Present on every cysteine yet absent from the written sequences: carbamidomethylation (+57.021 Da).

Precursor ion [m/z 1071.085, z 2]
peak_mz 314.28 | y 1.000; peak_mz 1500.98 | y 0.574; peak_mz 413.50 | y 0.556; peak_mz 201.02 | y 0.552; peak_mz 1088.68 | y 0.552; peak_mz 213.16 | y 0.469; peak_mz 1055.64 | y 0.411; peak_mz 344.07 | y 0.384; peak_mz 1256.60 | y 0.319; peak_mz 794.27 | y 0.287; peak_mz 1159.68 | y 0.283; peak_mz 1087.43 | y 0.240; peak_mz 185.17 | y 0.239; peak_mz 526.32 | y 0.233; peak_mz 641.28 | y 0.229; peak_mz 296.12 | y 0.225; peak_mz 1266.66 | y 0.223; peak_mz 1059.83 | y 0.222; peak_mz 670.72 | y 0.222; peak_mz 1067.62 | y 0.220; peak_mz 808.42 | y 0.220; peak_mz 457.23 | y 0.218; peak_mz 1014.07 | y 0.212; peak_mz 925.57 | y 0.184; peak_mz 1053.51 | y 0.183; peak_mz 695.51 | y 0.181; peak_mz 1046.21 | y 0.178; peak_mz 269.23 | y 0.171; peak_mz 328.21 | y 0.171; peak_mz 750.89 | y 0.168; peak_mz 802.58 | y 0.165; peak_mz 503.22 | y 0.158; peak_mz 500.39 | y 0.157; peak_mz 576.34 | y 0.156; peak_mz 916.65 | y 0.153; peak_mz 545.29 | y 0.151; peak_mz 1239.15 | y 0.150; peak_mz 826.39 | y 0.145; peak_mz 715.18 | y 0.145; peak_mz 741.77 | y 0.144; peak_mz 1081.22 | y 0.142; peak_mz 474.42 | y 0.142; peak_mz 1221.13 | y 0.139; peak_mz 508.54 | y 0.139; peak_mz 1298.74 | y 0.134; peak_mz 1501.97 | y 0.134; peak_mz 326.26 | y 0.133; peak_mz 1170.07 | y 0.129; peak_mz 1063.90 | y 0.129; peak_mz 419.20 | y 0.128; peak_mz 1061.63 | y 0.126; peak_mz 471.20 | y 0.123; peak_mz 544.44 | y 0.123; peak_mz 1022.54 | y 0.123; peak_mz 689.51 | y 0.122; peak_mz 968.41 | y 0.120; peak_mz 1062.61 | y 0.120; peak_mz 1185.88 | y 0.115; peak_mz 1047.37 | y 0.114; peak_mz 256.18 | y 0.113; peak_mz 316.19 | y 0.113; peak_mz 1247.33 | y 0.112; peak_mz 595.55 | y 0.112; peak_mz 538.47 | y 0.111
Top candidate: TVLVLDPMLATANSAVAAVER
Estimated confidence: 99%
Modifications: none
Intensity explained: 42%
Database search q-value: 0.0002
Protein match: Uracil phosphoribosyltransferase (upp, A0A1S1P807)
Neutral mass: 2140.155 Da
Order taken from the database: T1-V2, P7-L9, T11-A12, S14-V16, A18-R21
Fragment matches: 201.02 b2, 296.12 b3-H2O, 314.28 b3, 413.50 b4, 457.23 y4-NH3, 474.42 y4, 508.54 b5-H2O, 526.32 b5, 545.29 y5, 641.28 b6, 750.89 y15(2+), 802.58 y8, 808.42 y16(2+), 916.65 y9, 1053.51 b10, 1088.68 y11, 1159.68 y12, 1500.98 y15, 1501.97 y15+i

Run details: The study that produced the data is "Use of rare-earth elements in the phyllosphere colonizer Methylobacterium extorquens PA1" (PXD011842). The sample comes from Methylorubrum extorquens PA1. Sample conditions: strain: PA1; material: bacterial cells. Proteins were cut into peptides with trypsin. How were the spectra acquired? On Orbitrap Fusion, using HCD. Low-resolution MS/MS; allow 0.5 m/z on fragment masses.